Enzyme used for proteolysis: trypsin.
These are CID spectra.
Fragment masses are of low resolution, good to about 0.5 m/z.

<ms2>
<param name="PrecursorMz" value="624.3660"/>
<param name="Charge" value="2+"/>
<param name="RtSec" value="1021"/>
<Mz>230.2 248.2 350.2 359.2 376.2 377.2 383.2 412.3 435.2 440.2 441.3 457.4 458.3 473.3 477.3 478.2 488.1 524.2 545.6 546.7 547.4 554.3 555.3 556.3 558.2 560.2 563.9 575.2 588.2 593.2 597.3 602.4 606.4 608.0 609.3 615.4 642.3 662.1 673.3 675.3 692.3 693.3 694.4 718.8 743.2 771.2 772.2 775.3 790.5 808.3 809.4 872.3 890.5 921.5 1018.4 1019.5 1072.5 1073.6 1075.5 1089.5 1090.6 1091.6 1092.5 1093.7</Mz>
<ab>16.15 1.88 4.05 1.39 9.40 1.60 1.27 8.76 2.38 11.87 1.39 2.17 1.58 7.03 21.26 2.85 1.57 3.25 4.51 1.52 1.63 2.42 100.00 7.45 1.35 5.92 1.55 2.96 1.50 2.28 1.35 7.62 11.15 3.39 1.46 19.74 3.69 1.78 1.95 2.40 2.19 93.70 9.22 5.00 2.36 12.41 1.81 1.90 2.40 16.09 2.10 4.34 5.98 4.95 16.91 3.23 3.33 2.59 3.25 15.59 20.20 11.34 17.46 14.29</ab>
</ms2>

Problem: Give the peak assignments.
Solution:
mz,ion
376.2,y1
477.3,y2
606.4,y3
693.3,y4
808.3,y5
921.5,y6
440.2,b2
555.3,b3
642.3,b4
771.2,b5
872.3,b6
675.3,y4-H2O
790.5,y5-H2O
412.3,a2
615.4,prec-H2O++
377.2,y1 13C
441.3,b2 13C
478.2,y2 13C
556.3,b3 13C
694.4,y4 13C
772.2,b5 13C
809.4,y5 13C

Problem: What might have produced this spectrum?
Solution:
1. [TMT6plex]-PIDSETK[TMT6plex] [0.99]